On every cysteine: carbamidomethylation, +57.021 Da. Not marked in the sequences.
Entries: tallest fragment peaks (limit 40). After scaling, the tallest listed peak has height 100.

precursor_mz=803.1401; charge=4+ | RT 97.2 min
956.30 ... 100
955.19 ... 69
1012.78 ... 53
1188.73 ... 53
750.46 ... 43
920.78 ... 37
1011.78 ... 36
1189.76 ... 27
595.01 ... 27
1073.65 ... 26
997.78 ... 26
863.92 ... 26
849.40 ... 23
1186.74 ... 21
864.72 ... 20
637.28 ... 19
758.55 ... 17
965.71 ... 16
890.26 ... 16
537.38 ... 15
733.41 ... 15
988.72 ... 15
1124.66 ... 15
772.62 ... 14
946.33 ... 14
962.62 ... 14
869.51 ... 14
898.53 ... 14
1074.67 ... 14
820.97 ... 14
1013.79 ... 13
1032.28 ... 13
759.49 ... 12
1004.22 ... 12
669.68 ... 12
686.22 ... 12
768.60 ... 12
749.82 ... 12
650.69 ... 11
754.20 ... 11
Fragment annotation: none
Sequence: no confident match
Measured neutral mass: 3208.531 Da

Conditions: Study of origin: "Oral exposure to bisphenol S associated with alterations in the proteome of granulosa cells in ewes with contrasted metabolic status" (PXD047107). The sample was prepared from Ovis aries. Sample conditions: strain: Ile-de-France; material: granulosa cells from preovulatory follicles; fraction: gel band 1. The protease used was trypsin. Source instrument: LTQ Orbitrap Velos. MS2 resolution: low (0.5 m/z tolerance).